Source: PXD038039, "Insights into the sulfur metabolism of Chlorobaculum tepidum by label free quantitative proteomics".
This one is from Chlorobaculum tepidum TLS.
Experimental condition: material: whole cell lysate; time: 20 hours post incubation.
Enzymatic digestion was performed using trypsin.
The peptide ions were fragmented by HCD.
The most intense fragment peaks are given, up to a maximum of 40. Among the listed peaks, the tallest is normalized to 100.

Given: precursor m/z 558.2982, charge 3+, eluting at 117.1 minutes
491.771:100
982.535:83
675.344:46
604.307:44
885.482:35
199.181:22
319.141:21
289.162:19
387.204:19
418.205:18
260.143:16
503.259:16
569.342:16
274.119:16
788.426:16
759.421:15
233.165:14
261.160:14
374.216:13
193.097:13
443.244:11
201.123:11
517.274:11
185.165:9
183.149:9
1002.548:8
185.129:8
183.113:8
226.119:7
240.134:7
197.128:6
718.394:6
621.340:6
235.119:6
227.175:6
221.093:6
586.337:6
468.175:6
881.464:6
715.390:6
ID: GNFIMKPPLASVENR, probability 99%
Modifications: none
Elemental formula: C74H121N21O21S
Monoisotopic mass: 1671.8767 Da
Error: -2.3 ppm
Bond coverage: 8 of 14
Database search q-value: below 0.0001
Protein match: Dihydroorotase (pyrC, Q8KDK5)
Residues: 289-303
Taxon: Chlorobaculum tepidum
Measured neutral mass: 1671.873 Da
Residues the ladder does not order: G1-F3, M5-K6, P7-L9, N14-R15
Interpreted peaks: 289.162 is y2 | 418.205 is y3 | 517.274 is y4 | 604.307 is y5 | 675.344 is y6 | 982.535 is y9 | 491.771 is y9^2 | 621.340 is y11^2 | 319.141 is b3 | 185.129 is LA internal | 233.165 is FI-28 internal | 260.143 is MK internal | 261.160 is FI internal